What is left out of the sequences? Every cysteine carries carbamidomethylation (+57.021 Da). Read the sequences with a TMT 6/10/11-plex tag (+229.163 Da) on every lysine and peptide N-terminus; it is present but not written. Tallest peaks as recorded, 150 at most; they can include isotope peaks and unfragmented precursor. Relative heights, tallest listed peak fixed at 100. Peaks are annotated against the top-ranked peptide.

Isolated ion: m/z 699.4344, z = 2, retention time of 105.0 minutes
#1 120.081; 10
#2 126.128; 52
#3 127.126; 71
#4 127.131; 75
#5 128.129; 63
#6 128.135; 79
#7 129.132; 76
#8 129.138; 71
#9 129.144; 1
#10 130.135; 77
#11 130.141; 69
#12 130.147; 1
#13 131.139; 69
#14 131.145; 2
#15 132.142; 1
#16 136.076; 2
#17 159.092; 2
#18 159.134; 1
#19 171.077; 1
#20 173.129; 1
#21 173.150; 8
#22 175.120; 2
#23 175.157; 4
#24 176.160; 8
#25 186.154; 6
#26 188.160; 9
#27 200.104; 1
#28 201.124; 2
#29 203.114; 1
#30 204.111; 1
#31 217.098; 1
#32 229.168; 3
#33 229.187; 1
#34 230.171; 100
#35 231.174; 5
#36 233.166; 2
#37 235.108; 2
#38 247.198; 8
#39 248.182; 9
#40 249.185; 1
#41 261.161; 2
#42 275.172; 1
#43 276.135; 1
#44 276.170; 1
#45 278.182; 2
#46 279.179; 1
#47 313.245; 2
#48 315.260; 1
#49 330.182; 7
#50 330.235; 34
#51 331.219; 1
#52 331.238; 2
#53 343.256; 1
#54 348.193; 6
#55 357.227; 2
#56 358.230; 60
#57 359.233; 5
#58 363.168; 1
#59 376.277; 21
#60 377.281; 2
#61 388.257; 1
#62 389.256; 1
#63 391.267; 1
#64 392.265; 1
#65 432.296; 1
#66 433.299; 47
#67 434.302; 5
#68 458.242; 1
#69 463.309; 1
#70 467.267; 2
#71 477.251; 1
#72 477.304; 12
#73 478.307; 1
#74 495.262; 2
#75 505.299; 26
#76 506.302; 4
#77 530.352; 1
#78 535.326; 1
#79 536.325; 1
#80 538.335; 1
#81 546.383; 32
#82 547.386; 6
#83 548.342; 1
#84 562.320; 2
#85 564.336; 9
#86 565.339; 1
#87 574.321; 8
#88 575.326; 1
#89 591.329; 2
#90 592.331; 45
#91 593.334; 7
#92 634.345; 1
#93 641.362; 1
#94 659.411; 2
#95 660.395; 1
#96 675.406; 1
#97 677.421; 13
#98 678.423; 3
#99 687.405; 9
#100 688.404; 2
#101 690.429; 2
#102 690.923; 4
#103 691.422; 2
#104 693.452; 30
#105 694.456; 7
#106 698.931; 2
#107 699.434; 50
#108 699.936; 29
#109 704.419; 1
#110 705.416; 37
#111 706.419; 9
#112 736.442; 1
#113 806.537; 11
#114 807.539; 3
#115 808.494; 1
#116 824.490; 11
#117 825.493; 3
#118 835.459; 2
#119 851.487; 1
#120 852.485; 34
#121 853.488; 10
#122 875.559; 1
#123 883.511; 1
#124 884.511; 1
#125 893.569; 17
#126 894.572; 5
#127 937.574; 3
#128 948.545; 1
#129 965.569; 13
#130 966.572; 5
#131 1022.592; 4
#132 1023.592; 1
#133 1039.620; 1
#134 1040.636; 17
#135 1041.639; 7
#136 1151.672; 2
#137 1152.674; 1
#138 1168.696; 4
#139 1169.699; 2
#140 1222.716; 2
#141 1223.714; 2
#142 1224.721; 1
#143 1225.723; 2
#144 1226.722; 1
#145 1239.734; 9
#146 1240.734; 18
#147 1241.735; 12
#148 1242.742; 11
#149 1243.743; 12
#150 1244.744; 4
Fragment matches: 120.08 imm F, 126.13 reporter, 127.13 reporter, 127.13 reporter, 128.13 reporter, 128.14 reporter, 129.13 reporter, 129.14 reporter, 129.14 reporter, 130.14 reporter, 130.14 reporter, 130.15 reporter, 131.14 reporter, 131.15 reporter, 132.14 reporter M+1, 173.13 internal SL-CO, 201.12 internal SL, 217.10 internal FS-H2O, 230.17 whole tag, 231.17 whole tag M+1, 233.17 internal LF-CO, 235.11 internal FS, 261.16 internal LF, 330.18 internal FSL-H2O, 330.24 a1, 331.24 a1 M+1, 348.19 internal FSL, 358.23 b1, 359.23 b1 M+1, 376.28 y1, 377.28 y1 M+1, 433.30 y2, 434.30 y2 M+1, 477.30 a2, 478.31 a2 M+1, 495.26 internal FSLF, 505.30 b2, 506.30 b2 M+1, 546.38 y3, 547.39 y3 M+1, 564.34 a3, 565.34 a3 M+1, 574.32 b3-H2O, 575.33 b3-H2O M+1, 592.33 b3, 593.33 b3 M+1, 677.42 a4, 678.42 a4 M+1, 687.41 b4-H2O, 688.40 b4-H2O M+1, 690.43 prec-H2O²⁺, 690.92 prec-NH3²⁺, 691.42 prec-NH3²⁺ M+1, 693.45 y4, 694.46 y4 M+1, 699.43 prec²⁺, 699.94 prec²⁺ M+1, 705.42 b4, 706.42 b4 M+1, 806.54 y5, 807.54 y5 M+1, 824.49 a5, 825.49 a5 M+1, 835.46 b5-NH3, 852.49 b5, 853.49 b5 M+1, 875.56 y6-H2O, 893.57 y6, 894.57 y6 M+1, 937.57 a6, 948.55 b6-NH3, 965.57 b6, 966.57 b6 M+1, 1022.59 b7, 1023.59 b7 M+1, 1040.64 y7, 1041.64 y7 M+1
Leading candidate: QFSLFLGK
How sure: very strong
Mods: only the fixed ones
Calculated monoisotopic mass: 1396.8484 Da
Precursor mass error: +4.2 ppm
Matched intensity: 88%
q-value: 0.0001
Protein: Glutathione S-transferase Mu 5 (Gstm5, P48774)
Organism: Mus musculus
Precursor neutral mass: 1396.854 Da

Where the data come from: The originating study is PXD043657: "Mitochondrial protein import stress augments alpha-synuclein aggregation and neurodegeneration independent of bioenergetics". Taxonomy: Mus musculus. Mouse model of Parkinson disease expressing A53T alpha-synuclein was compared with the same model carrying a mild mitochondrial protein import clogger (Ant1 mutant). Detergent-insoluble fractions of spinal cord were analysed by TMT proteomics to find co-aggregating mitochondrial proteins. Experimental condition: material: spinal cord, Triton X-100 insoluble fraction; extract: 0.5% Triton X-100 insoluble fraction. The peptides result from digestion with trypsin. Data acquired on Orbitrap Fusion Lumos.